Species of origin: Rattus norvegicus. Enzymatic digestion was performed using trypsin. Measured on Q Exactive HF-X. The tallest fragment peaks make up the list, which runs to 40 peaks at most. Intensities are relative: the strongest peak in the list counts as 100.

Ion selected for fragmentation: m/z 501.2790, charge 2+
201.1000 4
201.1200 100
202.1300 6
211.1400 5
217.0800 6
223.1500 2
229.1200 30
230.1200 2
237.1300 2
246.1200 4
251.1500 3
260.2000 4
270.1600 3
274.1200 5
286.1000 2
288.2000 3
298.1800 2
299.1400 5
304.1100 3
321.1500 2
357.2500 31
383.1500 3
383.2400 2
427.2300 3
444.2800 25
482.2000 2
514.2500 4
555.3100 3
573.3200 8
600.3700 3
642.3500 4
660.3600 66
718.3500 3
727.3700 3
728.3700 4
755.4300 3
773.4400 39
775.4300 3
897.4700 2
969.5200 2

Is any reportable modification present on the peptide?
No.

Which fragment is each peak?
y2: 260.2000
y3: 357.2500
y4: 444.2800
y5: 573.3200
y6: 660.3600
y7: 773.4400
b2: 229.1200
y5-H2O: 555.3100
y6-H2O: 642.3500
y7-H2O: 755.4300
a2: 201.1200
SE internal: 217.0800

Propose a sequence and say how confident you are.
DLISESPIK (almost certain)